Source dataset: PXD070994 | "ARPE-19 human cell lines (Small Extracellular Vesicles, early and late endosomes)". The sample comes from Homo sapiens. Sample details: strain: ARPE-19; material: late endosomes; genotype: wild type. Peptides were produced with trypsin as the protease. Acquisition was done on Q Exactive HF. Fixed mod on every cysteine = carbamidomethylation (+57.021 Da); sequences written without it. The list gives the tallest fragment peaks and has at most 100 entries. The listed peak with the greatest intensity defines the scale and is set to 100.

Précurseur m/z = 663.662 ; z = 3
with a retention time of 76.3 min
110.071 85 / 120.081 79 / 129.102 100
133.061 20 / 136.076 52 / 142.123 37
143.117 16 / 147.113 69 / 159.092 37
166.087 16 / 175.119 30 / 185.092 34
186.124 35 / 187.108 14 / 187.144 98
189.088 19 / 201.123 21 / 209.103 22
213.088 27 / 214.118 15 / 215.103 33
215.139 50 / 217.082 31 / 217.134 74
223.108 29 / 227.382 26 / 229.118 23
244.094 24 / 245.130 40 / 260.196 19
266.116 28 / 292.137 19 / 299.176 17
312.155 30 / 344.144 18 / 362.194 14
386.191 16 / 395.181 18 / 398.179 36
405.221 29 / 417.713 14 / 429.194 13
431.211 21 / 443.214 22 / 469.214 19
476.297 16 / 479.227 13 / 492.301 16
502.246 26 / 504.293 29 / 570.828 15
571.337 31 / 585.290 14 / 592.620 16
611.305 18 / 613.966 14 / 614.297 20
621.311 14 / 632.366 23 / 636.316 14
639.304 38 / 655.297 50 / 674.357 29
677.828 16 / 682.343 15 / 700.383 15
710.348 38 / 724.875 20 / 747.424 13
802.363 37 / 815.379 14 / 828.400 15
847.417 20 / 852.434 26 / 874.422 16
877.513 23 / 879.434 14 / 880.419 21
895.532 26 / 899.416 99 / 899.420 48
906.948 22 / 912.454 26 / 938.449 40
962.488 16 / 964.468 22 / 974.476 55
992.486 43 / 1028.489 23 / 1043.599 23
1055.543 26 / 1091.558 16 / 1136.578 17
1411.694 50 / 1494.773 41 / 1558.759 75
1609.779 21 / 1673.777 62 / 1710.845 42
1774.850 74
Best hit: LTTDFGNAEKTDRFVM[+15.9949]K (highly likely)
Modifications: oxidation on M16
Elemental formula: C86H137N23O29S
Theoretical neutral mass: 1987.9673 Da
Bond coverage: 7 of 16
Protein match: Transferrin receptor protein 1 (TFRC, P02786)
Residues: 656-672
Identified fragments:
ion	m/z
y1	147.113
y7	912.454
y12	1411.694
y13	1558.759
y14	1673.777
y15	1774.850
y16 2+	938.449
b2	215.139
b4	431.211
y1-H2O	129.102
y13-CH4SO	1494.773
y14-CH4SO	1609.779
y14-H2O 2+	828.400
y15-CH4SO	1710.845
b8-H2O	802.363
a2	187.144
imm(F)	120.081